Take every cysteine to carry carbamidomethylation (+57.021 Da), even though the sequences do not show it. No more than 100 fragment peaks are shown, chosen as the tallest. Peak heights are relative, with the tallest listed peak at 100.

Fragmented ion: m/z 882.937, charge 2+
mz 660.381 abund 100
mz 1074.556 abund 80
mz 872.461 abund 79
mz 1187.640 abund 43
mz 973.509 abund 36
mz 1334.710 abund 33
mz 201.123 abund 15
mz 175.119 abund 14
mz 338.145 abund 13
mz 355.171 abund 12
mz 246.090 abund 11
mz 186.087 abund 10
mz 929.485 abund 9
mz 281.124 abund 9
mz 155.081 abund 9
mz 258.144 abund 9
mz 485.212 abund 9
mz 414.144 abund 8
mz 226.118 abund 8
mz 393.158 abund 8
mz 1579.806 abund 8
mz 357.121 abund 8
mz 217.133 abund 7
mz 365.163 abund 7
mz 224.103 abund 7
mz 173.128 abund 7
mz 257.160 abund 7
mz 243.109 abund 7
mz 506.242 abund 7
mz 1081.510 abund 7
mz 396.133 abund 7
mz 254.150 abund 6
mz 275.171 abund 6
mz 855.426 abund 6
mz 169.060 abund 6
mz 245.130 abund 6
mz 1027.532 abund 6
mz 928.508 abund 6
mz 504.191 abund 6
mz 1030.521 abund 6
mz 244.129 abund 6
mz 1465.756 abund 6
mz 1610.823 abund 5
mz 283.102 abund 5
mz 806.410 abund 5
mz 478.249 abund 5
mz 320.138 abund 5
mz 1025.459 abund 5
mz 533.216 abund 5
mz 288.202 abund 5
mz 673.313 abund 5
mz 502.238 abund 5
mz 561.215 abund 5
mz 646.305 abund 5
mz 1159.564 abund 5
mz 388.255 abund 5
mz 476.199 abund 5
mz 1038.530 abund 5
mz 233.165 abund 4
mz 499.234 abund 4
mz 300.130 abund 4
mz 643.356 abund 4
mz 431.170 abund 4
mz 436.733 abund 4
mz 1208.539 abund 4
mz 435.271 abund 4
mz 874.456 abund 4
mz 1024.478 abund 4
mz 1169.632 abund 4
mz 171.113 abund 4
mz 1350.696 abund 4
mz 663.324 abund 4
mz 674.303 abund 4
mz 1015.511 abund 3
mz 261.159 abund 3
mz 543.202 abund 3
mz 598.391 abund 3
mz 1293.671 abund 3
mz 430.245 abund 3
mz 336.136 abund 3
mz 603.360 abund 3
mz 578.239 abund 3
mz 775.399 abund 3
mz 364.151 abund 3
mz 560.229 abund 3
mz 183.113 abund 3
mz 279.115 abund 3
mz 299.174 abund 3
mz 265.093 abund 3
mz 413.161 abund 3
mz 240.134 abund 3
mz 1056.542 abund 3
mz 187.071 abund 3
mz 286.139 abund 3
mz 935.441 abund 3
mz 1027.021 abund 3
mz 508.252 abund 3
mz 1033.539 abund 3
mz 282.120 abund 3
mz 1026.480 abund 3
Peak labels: 175.119 [y1], 288.202 [y2], 435.271 [y3], 603.360 [y5], 660.381 [y6], 872.461 [y8], 436.733 [y8++], 973.509 [y9], 1074.556 [y10], 1187.640 [y11], 1334.710 [y12], 1465.756 [y13], 186.087 [b2], 243.109 [b3], 300.130 [b4], 431.170 [b5], 578.239 [b6], 643.356 [y6-NH3], 478.249 [y9-H2O++], 1056.542 [y10-H2O], 1169.632 [y11-H2O], 169.060 [b2-NH3], 282.120 [b4-H2O], 283.102 [b4-NH3], 413.161 [b5-H2O], 414.144 [b5-NH3], 560.229 [b6-H2O], 561.215 [b6-NH3], 673.313 [b7-H2O], 155.081 [internal-GP], 226.118 [internal-GPA], 233.165 [internal-FL-CO], 246.090 [internal-GGM], 261.159 [internal-FL], 279.115 [internal-MF], 336.136 [internal-GMF], 393.158 [internal-GGMF]
Call: GQGGMFLTTPDGPAFLR
Confidence in the match: firm
Mods: none | Molecular formula: C79H121N21O23S | Calculated mass: 1763.8665 Da | Share of listed intensity explained: 61% | Bond coverage: 13 of 16 | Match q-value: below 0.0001 | Protein match: Ribonuclease, Rne/Rng family (SPOA0079, Q5LLE8) | Protein positions: 51-67 | Species: Ruegeria pomeroyi | Measured neutral mass: 1763.859 Da

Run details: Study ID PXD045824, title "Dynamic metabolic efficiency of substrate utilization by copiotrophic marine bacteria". The study covers Alteromonas macleodii and Ruegeria pomeroyi DSS-3. Experimental condition: strain: DSS-3; material: cells; medium: acetate. Cleaved with trypsin. The instrument used was Orbitrap Fusion.